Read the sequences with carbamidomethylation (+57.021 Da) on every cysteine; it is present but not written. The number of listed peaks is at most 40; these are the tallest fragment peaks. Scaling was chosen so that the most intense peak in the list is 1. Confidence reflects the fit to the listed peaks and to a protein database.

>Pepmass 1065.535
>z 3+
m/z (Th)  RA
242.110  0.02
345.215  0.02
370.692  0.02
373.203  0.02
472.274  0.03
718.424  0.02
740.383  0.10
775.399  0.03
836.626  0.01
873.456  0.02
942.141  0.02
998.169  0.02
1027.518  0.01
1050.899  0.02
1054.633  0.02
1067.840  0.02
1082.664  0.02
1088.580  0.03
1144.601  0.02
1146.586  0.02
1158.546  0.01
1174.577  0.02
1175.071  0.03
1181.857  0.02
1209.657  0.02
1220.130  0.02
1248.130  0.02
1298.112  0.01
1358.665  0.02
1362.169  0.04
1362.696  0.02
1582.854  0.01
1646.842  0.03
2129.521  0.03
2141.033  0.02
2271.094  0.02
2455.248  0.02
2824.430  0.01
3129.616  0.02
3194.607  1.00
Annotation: 740.38 (y(6)), 370.69 (y(6)++), 1144.60 (y(10)), 775.40 (y(13)++), 1646.84 (y(14)), 873.46 (y(15)++), 1248.13 (y(23)++), 1362.17 (y(25)++), 998.17 (y(28)+++), 373.20 (b(4)), 472.27 (b(5)), 2271.09 (b(22)), 2455.25 (b(24)), 242.11 (b(3)-H2O), 345.22 (a(4)), 3194.61 (parent)
Potential peptides:
1) TTGIVLDSGD(-h2o)GVTHNVPIYEGYALPHAIM(ox)R (confidence 15%)
2) TTGIVLDS(-h2o)GDGVTHNVPIYEGYALPHAIM(ox)R (confidence 10%)
3) TTGIVLDSGDGVT(-h2o)HNVPIYEGYALPHAIM(ox)R (confidence 5%)
Positional isomers that this scan does not fully resolve.
Neutral mass: 3193.583 Da

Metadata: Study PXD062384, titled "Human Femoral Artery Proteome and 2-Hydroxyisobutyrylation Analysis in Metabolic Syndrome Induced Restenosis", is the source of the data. The sample under study is from Homo sapiens. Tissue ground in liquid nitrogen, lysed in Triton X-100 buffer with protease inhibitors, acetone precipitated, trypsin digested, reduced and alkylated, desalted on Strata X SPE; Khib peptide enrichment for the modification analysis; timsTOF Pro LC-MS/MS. The protease used was trypsin. The data come from timsTOF Pro. Processing: isotope clusters collapsed and converted to charge 1; other peaks left as measured.